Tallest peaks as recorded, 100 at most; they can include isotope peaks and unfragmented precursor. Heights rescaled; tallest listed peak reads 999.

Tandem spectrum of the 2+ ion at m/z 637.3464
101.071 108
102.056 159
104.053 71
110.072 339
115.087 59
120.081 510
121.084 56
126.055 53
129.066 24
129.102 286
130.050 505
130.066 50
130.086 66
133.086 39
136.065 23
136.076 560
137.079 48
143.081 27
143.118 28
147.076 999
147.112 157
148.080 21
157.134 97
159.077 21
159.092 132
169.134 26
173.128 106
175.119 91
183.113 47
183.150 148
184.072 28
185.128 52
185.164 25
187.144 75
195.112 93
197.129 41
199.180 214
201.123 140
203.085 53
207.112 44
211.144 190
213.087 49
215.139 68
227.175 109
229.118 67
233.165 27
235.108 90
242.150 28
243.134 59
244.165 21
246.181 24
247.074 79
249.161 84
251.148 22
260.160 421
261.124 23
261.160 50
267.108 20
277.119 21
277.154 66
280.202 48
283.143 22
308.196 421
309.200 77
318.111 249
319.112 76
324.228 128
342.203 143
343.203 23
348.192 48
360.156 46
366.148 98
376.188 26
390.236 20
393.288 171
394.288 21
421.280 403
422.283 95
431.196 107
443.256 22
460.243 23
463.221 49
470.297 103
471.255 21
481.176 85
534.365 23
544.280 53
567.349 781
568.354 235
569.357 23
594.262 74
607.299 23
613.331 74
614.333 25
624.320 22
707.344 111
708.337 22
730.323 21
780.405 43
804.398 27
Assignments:
101.071 imm Q
104.053 imm M
129.066 y(1)-H2O
130.050 y(1)-NH3
136.076 imm Y
137.079 imm Y iso1
147.076 y(1)
148.080 y(1) iso1
199.180 a(2)
227.175 b(2)
242.150 y(2)-H2O
243.134 y(2)-NH3
260.160 y(2)
308.196 internal PPI
309.200 internal PPI iso1
318.111 internal DMA
319.112 internal DMA iso1
324.228 internal PII
342.203 b(3)
360.156 internal LDM
366.148 internal MAY
421.280 internal PPII
422.283 internal PPII iso1
431.196 internal LDMA
470.297 y(4)
481.176 internal DMAY
544.280 b(5)
567.349 y(5)
568.354 y(5) iso1
569.357 y(5) iso2
707.344 b(6)
804.398 b(7)
Putative IDs:
#1 LLDMAYPPIIQ (0.99)
Modifications: none
Chemical formula: C60H96N12O16S
Theoretical neutral mass: 1272.6788 Da
Error: -0.4 ppm
Protein: FACT complex subunit spt16 (dre4, Q8IRG6)
Location: 239-249
Protein's organism: Drosophila melanogaster
Precursor neutral mass: 1272.678 Da
Order not fixed by the main ion series: M4-A5, P8-I9

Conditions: Sampled organism(s): Drosophila melanogaster. The protein sample was treated with trypsin for digestion. Mass spectrometer: Q Exactive. Fragmentation method: HCD.